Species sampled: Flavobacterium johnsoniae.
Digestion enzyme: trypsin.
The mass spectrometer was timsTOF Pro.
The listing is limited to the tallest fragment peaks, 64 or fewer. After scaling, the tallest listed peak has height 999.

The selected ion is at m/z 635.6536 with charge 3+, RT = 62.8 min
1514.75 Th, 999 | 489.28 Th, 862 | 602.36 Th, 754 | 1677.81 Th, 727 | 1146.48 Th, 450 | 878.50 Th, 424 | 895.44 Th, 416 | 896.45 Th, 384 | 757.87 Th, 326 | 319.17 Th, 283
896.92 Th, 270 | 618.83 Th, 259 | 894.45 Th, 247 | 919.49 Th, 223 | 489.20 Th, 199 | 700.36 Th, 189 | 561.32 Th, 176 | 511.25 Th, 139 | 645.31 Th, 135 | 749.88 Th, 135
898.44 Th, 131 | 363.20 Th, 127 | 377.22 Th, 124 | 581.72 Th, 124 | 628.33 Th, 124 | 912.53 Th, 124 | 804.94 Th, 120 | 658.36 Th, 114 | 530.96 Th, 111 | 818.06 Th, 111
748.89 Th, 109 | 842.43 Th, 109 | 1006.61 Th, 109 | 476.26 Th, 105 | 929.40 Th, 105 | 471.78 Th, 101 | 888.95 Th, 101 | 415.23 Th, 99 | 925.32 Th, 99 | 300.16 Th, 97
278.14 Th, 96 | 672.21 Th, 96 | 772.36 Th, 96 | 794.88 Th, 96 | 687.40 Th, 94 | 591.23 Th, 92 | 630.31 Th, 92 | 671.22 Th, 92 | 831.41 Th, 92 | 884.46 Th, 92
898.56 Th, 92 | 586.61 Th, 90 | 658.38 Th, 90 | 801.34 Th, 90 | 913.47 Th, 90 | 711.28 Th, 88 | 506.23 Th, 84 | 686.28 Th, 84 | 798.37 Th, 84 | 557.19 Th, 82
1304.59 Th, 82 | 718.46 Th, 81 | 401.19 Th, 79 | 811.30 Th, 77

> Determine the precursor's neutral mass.
Mass (neutral) 1903.939 Da, computed as (m/z − 1.00728) × 3.

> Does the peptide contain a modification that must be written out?
Negative.

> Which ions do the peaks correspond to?
319.17 = y3, 489.28 = y5, 602.36 = y6, 878.50 = y8, 1006.61 = y9, 561.32 = y10^2+, 618.83 = y11^2+, 700.36 = y12^2+, 1514.75 = y13, 757.87 = y13^2+, 1677.81 = y14, 506.23 = b4, 489.20 = b4-17, 557.19 = YDYD internal

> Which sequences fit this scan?
INYDYDDKYLLAVSGR
ID confidence: high, 99%
Could also be: none in contention